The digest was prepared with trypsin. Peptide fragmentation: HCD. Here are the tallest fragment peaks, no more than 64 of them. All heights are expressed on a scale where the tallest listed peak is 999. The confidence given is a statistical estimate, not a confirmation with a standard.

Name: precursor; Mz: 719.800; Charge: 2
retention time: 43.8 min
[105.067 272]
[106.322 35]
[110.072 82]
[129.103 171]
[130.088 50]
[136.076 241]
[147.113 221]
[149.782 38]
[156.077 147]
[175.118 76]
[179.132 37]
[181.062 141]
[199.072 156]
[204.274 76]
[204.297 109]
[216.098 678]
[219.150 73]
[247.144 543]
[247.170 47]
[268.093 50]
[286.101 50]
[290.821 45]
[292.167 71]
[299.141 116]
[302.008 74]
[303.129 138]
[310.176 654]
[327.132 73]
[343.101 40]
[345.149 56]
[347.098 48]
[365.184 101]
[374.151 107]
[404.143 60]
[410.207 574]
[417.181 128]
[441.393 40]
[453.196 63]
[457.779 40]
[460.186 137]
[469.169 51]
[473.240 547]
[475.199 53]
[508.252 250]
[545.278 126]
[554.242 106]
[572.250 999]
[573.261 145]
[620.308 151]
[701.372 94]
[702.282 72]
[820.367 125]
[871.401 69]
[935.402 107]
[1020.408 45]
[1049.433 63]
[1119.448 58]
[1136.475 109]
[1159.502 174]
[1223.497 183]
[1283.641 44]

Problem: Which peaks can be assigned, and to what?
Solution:
| m/z | ion |
|---|---|
| 156.077 | y1 |
| 374.151 | y3 |
| 475.199 | y4 |
| 572.250 | y5 |
| 820.367 | y7 |
| 935.402 | y8 |
| 1049.433 | y9 |
| 1223.497 | y11 |
| 216.098 | b2 |
| 303.129 | b3 |
| 1136.475 | b11 |
| 508.252 | y5-64 |
| 554.242 | y5-18 |
| 871.401 | y8-64 |
| 1159.502 | y11-64 |
| 199.072 | b2-17 |
| 286.101 | b3-17 |
| 1119.448 | b11-17 |
| 404.143 | SSND internal |
| 417.181 | PTAM(ox) internal |
| 110.072 | immonium H |

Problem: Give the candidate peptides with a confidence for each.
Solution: SQSSNDTFPTAM(ox)H, confident

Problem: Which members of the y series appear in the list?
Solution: y1, y3, y4, y5, y7, y8, y9 and y11.

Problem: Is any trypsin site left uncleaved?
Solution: Zero.

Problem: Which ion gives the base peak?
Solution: m/z 572.250 is identified as y5, representing the last 5 residues (PTAMH), charge 1+.

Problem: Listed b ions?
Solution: b2, b3 and b11.